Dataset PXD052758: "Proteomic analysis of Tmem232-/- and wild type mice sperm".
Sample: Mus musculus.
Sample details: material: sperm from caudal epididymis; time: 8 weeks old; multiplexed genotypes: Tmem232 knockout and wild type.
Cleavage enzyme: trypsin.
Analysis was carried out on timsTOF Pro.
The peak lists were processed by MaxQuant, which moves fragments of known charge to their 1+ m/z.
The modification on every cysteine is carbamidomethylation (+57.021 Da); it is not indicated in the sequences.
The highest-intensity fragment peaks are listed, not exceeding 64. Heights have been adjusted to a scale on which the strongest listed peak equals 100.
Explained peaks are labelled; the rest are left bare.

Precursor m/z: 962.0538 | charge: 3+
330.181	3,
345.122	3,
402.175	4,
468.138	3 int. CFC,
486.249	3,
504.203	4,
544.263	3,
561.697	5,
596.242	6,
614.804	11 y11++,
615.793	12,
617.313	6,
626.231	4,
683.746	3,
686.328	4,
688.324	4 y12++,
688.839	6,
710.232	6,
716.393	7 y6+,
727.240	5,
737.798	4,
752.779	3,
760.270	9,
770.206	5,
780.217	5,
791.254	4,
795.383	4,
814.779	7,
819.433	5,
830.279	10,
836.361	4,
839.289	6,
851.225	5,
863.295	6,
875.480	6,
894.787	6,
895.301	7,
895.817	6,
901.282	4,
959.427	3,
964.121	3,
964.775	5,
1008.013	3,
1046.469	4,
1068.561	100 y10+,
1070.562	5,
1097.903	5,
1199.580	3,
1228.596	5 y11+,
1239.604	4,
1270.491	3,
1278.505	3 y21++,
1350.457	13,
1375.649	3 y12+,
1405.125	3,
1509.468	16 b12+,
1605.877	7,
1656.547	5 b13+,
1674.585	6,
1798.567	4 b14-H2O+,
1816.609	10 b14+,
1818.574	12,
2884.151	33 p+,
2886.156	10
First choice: SQLCEDHCM[Oxidation]DGCFCPPGTVLDDVR (60%)